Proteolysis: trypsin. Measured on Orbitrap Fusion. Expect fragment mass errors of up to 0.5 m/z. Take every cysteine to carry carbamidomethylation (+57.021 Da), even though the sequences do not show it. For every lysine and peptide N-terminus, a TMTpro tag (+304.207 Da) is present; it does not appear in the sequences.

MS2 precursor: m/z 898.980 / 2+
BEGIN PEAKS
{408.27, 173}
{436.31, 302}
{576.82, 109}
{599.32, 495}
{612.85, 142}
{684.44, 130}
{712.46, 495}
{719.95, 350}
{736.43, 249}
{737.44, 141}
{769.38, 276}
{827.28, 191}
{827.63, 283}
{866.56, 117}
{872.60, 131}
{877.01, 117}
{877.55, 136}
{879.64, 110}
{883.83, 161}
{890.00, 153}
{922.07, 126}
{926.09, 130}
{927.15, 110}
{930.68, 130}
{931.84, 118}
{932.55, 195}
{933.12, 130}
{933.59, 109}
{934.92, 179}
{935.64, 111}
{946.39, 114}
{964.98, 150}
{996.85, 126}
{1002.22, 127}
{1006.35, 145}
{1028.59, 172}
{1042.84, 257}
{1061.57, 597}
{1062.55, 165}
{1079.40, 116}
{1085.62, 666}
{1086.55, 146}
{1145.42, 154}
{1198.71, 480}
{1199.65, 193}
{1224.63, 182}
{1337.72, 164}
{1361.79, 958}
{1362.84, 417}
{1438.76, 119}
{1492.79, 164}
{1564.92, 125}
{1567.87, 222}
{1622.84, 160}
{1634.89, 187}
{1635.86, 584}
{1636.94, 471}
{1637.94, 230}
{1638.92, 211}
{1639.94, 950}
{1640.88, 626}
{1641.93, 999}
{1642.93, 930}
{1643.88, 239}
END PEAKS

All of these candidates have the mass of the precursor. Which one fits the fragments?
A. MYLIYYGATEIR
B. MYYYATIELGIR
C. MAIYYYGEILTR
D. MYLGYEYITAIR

Candidate D: MYLGYEYITAIR. Matching b and y ions: 7 for A, 7 for B, 4 for C and 15 for D.

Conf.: 0.99
Assignments: a1 = 408.27, b1 = 436.31, b2 = 599.32, a3 = 684.44, b3 = 712.46, y6 = 736.43, y6 isotope = 737.44, b4 = 769.38, precursor-H2O 2+ = 890.00, b5 = 932.55, y8 = 1028.59, b6 = 1061.57, b6 isotope = 1062.55, y9 = 1085.62, y9 isotope = 1086.55, y10 = 1198.71, y10 isotope = 1199.65, b7 = 1224.63, b8 = 1337.72, y11 = 1361.79, y11 isotope = 1362.84, b9 = 1438.76, b11 = 1622.84